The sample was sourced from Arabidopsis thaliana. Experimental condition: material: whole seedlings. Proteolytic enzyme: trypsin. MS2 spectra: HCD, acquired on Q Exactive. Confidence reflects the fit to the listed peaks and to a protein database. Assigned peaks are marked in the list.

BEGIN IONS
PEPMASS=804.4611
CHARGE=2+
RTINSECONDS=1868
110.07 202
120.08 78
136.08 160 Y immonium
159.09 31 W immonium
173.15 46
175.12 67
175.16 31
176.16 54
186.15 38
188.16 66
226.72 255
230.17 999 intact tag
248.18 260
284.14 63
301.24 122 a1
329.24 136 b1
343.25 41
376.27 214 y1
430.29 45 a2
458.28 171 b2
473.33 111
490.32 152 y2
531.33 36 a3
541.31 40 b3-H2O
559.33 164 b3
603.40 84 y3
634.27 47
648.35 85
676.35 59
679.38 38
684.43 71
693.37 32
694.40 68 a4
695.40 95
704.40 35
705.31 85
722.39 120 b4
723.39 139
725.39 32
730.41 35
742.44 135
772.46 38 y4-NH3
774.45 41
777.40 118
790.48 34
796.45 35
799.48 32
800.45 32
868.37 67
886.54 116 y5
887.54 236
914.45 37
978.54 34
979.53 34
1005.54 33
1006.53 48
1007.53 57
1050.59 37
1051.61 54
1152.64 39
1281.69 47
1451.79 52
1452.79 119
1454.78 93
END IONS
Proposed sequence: [TMT6plex]-VETYPWINK[TMT6plex]
Conf.: secure, 99%
Alternative assignments: none
PTMs: a TMT 6/10/11-plex tag on the N-terminus and a TMT 6/10/11-plex tag on K9
Theoretical neutral mass: 1606.9125 Da
Mass error: -3.0 ppm
Bonds covered: 7 of 8
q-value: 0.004
Neutral mass: 1606.908 Da